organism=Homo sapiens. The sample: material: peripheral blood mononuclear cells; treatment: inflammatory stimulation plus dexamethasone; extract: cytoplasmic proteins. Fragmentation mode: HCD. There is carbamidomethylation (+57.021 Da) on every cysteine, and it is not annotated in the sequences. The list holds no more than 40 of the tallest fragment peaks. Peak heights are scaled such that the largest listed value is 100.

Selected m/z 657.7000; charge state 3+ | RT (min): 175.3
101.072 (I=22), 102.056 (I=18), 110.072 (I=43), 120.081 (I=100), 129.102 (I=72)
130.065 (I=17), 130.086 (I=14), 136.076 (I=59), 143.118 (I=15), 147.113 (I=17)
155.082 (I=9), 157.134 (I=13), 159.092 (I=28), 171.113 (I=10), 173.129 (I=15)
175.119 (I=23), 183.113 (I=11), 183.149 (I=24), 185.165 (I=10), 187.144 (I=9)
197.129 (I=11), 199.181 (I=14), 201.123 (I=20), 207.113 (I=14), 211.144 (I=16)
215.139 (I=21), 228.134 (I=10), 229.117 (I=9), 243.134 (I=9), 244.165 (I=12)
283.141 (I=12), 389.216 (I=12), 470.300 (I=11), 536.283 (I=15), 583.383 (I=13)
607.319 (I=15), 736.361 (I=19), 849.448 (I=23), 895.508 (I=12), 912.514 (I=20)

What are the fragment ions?
147.11: y1, 389.22: y4, 536.28: y5, 607.32: y6, 736.36: y7, 849.45: y8, 470.30: b4, 583.38: b5, 912.51: b8, 129.10: y1-H2O, 130.09: y1-NH3, 201.12: y2-NH3, 101.07: imm Q, 102.06: imm E, 120.08: imm F

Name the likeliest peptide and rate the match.
1. KDIILQSNPLLEAFGNAK (prob. 0.99)

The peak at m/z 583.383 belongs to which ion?
m/z 583.383 corresponds to b5, i.e. the first 5 residues (KDIIL), charge 1+.

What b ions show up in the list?
b4, b5 and b8.

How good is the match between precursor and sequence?
Computed m/z 657.7018, giving -2.8 ppm error.